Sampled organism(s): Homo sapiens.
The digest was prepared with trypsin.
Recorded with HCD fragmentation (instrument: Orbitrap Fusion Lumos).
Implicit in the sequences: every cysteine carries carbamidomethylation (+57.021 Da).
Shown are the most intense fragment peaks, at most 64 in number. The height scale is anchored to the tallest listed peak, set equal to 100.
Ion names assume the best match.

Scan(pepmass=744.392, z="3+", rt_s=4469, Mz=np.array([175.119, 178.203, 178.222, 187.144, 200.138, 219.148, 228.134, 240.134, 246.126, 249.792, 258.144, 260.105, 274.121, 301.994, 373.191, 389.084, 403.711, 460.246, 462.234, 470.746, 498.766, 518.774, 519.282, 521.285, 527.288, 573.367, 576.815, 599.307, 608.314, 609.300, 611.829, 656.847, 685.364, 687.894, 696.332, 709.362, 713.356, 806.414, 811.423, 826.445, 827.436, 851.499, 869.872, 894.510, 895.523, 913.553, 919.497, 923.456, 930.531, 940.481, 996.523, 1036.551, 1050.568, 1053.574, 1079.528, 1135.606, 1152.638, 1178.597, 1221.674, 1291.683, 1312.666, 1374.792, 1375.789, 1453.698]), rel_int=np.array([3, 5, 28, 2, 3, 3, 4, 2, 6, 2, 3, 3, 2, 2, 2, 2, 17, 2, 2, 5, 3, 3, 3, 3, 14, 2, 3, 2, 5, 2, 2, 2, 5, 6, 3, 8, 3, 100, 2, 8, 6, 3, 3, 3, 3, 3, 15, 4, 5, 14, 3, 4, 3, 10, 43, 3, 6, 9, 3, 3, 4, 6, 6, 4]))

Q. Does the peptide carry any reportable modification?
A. Yes, it bears a diglycine remnant of ubiquitin on K2.

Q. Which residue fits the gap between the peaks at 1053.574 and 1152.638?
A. Delta = 99.064; match: valine (V) (residue mass 99.068).

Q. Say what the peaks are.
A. 175.119 [y1]; 200.138 [internal NL-CO]; 228.134 [internal NL]; 246.126 [internal CI-CO]; 260.105 [internal VC]; 274.121 [internal CI]; 373.191 [internal LVC]; 403.711 [y7^2+]; 462.234 [b7-NH3^2+]; 470.746 [b7^2+]; 518.774 [b8-NH3^2+]; 521.285 [y4]; 527.288 [b8^2+]; 608.314 [y5]; 685.364 [a5]; 696.332 [b5-NH3]; 709.362 [y6]; 713.356 [b5]; 806.414 [y7]; 826.445 [b6]; 919.497 [y8]; 923.456 [b7-NH3]; 940.481 [b7]; 1036.551 [b8-NH3]; 1053.574 [b8]; 1079.528 [y9]; 1135.606 [b9-NH3]; 1152.638 [b9]; 1178.597 [y10]; 1291.683 [y11]; 1312.666 [b10]

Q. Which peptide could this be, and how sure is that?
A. VK(gg)QENLNLVCIPTSFQAR (prob. 98%)

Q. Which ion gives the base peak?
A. The signal at m/z 806.414 is annotated y7: the last 7 residues (PTSFQAR), charge 1+.